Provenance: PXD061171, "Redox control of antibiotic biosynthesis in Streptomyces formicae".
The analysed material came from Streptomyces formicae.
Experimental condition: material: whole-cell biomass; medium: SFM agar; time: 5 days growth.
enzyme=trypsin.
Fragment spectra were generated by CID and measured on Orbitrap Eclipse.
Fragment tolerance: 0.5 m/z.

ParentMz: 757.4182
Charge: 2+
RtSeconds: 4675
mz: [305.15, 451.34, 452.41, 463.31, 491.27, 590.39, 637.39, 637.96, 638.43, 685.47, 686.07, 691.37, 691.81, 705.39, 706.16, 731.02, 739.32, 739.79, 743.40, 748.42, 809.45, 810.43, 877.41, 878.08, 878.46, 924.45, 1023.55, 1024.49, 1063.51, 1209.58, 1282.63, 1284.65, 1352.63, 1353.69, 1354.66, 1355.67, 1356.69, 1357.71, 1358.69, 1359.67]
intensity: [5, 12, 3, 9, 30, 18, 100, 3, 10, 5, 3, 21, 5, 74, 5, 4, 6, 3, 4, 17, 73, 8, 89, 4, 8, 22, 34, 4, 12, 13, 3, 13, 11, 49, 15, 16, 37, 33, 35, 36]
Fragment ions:
451.34: y1 +K[+304.2071]
637.39: y2 +W
809.45: y4 +GD
924.45: y5 +D
1023.55: y6 +V
491.27: b1 +[+304.2071]-W
590.39: b2 +V
705.39: b3 +D
877.41: b5 +GD
1063.51: b6 +W
463.31: a1
748.42: precursor-H2O++
452.41: y1 M+1
810.43: y4 M+1
1024.49: y6 M+1
Ranking:
1. [+304.2071]-WVDGDWK[+304.2071] (99%)
Modified residues: a TMTpro tag on the N-terminus and a TMTpro tag on K7
Formula: C59[13C]14H106N12[15N]4O18
Mass error: -0.2 ppm
Bonds covered: 5 of 6